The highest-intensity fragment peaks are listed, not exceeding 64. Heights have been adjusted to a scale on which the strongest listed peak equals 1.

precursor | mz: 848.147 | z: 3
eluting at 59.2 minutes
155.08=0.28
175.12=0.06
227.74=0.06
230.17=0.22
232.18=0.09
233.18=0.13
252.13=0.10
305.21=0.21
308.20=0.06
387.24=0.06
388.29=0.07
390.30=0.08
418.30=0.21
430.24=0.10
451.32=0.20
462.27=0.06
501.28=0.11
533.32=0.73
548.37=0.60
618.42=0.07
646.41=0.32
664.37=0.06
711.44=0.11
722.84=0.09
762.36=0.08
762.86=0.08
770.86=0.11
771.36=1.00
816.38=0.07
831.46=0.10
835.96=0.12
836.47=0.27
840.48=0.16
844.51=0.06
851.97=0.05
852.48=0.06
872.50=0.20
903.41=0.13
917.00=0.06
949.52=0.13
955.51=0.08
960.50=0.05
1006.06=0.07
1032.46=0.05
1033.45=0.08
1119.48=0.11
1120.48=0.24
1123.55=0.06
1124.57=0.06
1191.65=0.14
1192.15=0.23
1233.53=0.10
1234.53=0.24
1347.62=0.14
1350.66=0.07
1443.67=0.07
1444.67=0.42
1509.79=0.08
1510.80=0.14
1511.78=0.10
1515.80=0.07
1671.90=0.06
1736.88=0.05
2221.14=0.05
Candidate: [TMTpro]-LDLPEPGK[TMTpro]EDEYPK[TMTpro], very strong
PTMs: a TMTpro tag on the N-terminus, a TMTpro tag on K8 and a TMTpro tag on K14
Molecular formula: C97[13C]21H187N19[15N]6O35
Theoretical neutral mass: 2541.4148 Da
Backbone bonds with an ion: 9 of 13
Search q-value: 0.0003
Protein: USP6 N-terminal-like protein (USP6NL, Q92738)
Species: Homo sapiens
Annotated peaks: 305.21 (tag ion), 390.30 (a1), 418.30 (b1), 451.32 (y1), 533.32 (b2), 548.37 (y2), 618.42 (a3), 646.41 (b3), 711.44 (y3), 831.46 (int PGK[TMTpro]ED), 835.96 (y9(2+)), 840.48 (y4), 844.51 (a5), 851.97 (b10(2+)), 852.48 (b10(2+) isotope), 872.50 (b5), 955.51 (y5), 960.50 (int PGK[TMTpro]EDE)

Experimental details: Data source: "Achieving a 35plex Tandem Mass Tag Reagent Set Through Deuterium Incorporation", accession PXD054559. The sample analysed here came from Homo sapiens. Experimental condition: material: cells. The protease used was trypsin. The fragmentation method was HCD.